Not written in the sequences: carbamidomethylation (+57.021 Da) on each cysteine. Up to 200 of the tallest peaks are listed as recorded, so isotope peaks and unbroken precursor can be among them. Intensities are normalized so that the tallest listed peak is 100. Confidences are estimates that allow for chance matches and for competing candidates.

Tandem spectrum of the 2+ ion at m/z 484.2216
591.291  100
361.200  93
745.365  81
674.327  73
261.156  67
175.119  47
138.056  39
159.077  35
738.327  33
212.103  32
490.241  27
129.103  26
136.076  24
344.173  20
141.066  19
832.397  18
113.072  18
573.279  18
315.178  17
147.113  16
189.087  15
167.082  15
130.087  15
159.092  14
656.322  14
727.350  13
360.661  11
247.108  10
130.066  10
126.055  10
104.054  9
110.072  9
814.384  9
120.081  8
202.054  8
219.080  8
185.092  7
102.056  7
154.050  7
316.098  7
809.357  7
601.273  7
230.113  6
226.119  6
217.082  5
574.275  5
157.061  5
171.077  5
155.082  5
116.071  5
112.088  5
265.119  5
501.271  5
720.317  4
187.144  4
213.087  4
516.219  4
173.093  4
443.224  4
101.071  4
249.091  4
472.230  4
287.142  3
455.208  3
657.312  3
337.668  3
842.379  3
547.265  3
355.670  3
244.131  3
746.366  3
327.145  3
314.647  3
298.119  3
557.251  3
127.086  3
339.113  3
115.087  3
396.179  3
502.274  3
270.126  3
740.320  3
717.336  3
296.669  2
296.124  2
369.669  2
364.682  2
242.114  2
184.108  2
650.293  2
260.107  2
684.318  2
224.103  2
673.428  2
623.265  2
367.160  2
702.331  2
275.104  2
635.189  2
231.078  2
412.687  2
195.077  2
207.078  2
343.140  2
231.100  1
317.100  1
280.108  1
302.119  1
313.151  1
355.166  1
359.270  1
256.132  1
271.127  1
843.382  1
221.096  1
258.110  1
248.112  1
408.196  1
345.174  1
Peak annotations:
- y1 +R, 175.119
- y2 +W, 361.200
- y3 +E, 490.241
- y4 +T, 591.291
- y5 +M[Oxidation], 738.327
- y5^2, 369.669
- y6 +A, 809.357
- b2 +AS, 159.077
- b3 +A, 230.113
- y2-NH3, 344.173
- y3-H2O, 472.230
- y4-H2O, 573.279
- y4-H2O^2, 287.142
- y5-CH4SO, 674.327
- y5-H2O, 720.317
- y5-CH4SO^2, 337.668
- y5-H2O^2, 360.661
- y6-CH4SO, 745.365
- y6-H2O^2, 396.179
- y7-CH4SO, 832.397
- b2-H2O, 141.066
- b3-H2O, 212.103
- b4-CH4SO, 313.151
- internal TE-H2O, 213.087
- internal AM[Oxidation], 219.080
- internal M[Oxidation]T-CO, 221.096
- internal M[Oxidation]T-H2O, 231.078
- internal TE, 231.100
- internal M[Oxidation]T, 249.091
- immonium E, 102.056
- immonium M, 104.054
- immonium R-NH3, 112.088
- immonium W, 159.092
- y2-NH3 isotope, 345.174
- y6-CH4SO isotope, 746.366
Peptide call: ASAM[Oxidation]TEWR
Est. probability: 99%
Other candidates: nothing close
Modified residues: oxidation on M4
Theoretical neutral mass: 966.4229 Da
Bonds covered: 6 of 7
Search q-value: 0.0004

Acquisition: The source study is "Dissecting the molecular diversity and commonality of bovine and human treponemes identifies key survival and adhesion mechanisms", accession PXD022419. Sample details: organism: Treponema sp. T19; material: cell pellet. Protein digestion was performed with trypsin. Run on Q Exactive.